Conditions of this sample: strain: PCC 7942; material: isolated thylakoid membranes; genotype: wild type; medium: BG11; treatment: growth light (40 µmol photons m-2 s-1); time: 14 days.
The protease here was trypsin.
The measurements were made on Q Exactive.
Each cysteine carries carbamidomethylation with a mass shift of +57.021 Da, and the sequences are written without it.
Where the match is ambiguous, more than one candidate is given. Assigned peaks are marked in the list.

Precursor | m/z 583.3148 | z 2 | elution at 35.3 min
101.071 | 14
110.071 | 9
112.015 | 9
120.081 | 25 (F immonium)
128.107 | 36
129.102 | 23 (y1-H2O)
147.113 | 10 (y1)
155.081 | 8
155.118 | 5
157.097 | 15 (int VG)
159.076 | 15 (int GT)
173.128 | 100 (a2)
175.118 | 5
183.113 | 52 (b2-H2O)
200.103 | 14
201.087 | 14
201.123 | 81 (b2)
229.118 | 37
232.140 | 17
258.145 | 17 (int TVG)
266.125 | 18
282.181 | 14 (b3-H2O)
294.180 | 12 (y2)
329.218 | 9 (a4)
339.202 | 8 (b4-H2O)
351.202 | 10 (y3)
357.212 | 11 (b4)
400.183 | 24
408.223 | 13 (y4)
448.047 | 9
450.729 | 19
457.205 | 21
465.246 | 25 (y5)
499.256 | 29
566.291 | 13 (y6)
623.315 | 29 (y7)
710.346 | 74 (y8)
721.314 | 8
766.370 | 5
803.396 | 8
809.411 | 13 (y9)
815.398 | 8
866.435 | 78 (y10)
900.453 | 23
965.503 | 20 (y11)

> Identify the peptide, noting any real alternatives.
{"VTVGVSGTGGGFK": 0.99}